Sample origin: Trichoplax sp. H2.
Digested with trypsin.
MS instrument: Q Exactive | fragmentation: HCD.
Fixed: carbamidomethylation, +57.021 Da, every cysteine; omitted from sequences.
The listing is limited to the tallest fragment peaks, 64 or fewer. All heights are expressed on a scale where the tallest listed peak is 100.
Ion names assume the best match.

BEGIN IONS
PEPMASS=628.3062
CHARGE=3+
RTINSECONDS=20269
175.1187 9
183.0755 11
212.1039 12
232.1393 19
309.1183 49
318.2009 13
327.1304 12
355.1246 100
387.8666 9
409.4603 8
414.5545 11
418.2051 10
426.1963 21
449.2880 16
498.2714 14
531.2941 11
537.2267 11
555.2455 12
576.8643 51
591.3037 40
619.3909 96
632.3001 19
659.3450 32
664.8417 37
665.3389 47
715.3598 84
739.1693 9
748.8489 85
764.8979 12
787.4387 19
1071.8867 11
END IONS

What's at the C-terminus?
Arginine (R)

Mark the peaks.
m/z 175.12: y1+ +R
m/z 232.14: y2+ +G
m/z 418.21: y4+ +GE
m/z 531.29: y5+ +L
m/z 659.35: y6+ +Q
m/z 787.44: y7+ +K
m/z 498.27: y9++ +AH
m/z 591.30: y11++ +AD
m/z 664.84: y12++ +F
m/z 715.36: y13++ +T
m/z 764.90: y14++ +V
m/z 183.08: b2+ +(pyro)-QA
m/z 355.12: b4+ +GD
m/z 555.25: b6+ +VT
m/z 537.23: b6-H2O+
m/z 212.10: a3+
m/z 327.13: a4+
m/z 665.34: y12++ iso1

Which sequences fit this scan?
(pyro)-QAGDVTFADAHKQLGEGR (0.99)